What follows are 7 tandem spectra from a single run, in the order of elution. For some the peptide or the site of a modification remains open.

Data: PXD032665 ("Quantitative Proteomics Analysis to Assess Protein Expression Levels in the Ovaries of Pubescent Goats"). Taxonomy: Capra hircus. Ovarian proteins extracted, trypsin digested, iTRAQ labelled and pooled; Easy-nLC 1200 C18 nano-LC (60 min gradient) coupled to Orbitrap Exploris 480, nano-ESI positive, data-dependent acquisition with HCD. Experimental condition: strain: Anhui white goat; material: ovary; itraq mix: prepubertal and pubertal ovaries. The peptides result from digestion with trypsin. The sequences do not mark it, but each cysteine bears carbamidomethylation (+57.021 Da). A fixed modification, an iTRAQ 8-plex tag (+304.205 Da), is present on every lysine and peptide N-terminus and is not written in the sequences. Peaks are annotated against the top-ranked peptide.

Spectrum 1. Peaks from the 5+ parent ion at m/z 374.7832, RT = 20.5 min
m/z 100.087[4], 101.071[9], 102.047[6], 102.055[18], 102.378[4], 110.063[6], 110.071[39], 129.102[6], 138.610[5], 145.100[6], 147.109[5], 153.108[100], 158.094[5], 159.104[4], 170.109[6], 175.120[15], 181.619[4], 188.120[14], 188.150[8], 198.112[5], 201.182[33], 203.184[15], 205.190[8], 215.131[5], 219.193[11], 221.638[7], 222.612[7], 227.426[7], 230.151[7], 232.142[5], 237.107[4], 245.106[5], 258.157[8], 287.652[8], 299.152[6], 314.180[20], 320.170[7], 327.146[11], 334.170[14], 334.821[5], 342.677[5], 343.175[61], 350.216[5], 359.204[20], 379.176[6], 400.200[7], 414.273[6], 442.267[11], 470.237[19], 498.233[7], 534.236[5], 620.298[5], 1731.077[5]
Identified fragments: none made
Match: none found

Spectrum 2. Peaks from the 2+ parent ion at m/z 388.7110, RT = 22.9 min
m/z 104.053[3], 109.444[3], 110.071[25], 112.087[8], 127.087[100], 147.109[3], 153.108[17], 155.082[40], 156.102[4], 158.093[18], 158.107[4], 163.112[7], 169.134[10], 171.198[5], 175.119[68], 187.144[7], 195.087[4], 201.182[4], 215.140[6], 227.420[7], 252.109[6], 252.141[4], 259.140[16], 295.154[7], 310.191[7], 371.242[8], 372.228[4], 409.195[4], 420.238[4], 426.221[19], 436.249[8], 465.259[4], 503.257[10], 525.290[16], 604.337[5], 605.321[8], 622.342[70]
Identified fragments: none made
Match: none found

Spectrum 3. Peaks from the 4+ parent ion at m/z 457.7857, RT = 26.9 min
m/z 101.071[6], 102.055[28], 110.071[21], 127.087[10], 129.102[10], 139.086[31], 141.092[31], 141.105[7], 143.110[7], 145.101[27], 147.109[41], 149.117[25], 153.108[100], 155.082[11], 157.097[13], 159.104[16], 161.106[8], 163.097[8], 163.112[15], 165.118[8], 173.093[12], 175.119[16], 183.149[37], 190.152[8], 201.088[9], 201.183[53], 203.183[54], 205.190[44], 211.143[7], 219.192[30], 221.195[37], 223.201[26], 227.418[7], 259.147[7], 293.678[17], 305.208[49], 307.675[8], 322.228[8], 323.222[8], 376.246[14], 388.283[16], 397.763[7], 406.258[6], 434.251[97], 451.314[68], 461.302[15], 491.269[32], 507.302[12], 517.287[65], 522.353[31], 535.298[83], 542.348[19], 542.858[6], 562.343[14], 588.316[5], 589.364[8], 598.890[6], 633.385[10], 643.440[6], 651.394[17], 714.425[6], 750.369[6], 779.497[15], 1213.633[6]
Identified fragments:
y1 451.31
y2 522.35
y3 651.39
y4++ 542.35
y5++ 598.89
b1 434.25
b2 535.30
b5++ 589.36
y3-H2O 633.39
b2-H2O 517.29
a1 406.26
a2 507.30
int. PLK 643.44
immonium E 102.06
tag ion 305.21
Match: ETPLKEAK
Probability correct: 99%
Other candidates: none in contention
Mods: only the fixed ones
Molecular formula: C61[13C]21H142N19[15N]3O23
Cleavages seen: 7 of 7
Species: Capra hircus

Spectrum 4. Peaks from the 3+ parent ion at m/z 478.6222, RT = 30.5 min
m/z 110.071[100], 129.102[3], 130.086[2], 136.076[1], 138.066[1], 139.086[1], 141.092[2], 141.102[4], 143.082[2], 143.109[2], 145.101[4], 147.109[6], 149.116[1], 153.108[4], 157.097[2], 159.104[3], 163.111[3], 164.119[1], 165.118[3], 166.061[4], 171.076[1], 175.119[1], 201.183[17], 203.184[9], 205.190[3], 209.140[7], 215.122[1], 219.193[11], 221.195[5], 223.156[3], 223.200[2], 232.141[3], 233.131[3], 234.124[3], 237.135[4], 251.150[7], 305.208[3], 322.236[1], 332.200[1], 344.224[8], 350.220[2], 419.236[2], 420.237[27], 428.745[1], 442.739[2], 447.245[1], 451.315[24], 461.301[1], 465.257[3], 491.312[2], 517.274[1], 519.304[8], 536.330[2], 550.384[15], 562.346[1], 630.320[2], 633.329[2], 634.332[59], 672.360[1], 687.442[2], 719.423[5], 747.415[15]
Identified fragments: none made
Match: not identified

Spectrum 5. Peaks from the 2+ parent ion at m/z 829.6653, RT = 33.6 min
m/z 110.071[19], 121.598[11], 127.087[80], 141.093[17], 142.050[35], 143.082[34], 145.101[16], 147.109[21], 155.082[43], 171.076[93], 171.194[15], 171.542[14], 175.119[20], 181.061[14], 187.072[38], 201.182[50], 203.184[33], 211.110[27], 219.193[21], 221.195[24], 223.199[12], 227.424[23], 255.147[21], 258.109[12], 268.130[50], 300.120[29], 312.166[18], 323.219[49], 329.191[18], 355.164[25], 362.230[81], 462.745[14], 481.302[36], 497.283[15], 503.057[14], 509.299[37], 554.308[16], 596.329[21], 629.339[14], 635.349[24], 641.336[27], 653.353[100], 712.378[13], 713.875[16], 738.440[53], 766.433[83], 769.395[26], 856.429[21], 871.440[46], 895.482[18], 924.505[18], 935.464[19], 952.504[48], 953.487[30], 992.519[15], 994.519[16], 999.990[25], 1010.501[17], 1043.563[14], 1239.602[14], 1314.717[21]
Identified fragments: none made
Match: no reliable match

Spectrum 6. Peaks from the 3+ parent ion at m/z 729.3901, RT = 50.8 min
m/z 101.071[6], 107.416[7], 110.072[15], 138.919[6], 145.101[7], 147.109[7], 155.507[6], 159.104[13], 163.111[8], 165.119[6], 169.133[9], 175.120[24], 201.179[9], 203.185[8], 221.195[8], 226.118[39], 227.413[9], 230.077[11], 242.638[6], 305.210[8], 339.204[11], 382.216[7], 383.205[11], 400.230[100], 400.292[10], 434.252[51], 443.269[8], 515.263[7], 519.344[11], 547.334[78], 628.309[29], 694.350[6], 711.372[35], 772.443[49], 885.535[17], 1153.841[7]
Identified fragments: none made
Match: no peptide assigned

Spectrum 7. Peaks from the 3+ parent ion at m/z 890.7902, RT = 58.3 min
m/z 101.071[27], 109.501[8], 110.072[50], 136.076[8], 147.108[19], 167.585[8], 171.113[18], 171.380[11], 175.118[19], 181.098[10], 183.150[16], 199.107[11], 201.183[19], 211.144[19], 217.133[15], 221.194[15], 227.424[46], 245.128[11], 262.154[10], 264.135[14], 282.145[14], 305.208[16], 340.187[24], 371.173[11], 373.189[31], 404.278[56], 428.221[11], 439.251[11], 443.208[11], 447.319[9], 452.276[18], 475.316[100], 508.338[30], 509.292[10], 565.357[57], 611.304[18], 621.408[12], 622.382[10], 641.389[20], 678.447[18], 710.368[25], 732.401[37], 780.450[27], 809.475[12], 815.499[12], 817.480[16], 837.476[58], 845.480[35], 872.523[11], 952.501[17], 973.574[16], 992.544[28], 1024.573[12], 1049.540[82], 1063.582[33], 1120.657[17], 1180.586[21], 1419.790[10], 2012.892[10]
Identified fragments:
y1 175.12
y4 611.30
y5 710.37
y7 952.50
y8 1049.54
y9 1180.59
b1 404.28
b2 475.32
b4 732.40
b5 845.48
b6 992.54
b7 1063.58
a2 447.32
int. PLE 340.19
int. PCI 371.17
int. PLEV 439.25
immonium Q 101.07
immonium Y 136.08
Match: VAPCIFAPTTQMPLEVYLCR
Probability correct: 99%
Other candidates: none in contention
Mods: only the fixed ones
Molecular formula: C113[13C]7H192N29[15N]O32S3
Cleavages seen: 12 of 19